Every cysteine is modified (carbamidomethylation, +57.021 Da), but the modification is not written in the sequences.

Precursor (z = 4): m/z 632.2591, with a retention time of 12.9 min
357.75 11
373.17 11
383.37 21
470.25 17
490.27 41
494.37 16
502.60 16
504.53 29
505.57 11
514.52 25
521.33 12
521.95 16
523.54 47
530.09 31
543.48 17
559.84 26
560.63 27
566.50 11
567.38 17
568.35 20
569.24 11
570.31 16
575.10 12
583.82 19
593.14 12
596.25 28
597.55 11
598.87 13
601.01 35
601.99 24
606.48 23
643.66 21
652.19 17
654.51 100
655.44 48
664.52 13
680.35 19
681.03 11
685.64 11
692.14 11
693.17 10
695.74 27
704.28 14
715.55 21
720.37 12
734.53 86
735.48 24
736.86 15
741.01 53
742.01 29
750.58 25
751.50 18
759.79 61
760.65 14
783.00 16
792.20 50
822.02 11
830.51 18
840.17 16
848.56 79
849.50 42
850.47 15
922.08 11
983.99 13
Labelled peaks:
654.51 → y11++
734.53 → y12++
848.56 → y14++
792.20 → y13++
490.27 → y12+++
530.09 → b9++
383.37 → b3
715.55 → b6 or y18+++
830.51 → b7
Interpretation: RLLCN[+0.9840]GDNDCGDQSDEANCRR
Posterior probability: 0.45
Other contenders: RLLCNGDNDCGDQSDEAN[+0.9840]CRR - 0.30; RLLCNGDN[+0.9840]DCGDQSDEANCRR - 0.05
The peaks do not settle the modification site.
Measured neutral mass: 2525.007 Da

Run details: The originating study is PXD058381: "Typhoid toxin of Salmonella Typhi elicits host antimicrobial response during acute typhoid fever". organism=Homo sapiens. Conditions of this sample: material: blood plasma, immunodepleted of 14 abundant proteins. Proteins were proteolysed with trypsin. Measured on LTQ Orbitrap Elite (CID). Expect fragment mass errors of up to 0.5 m/z.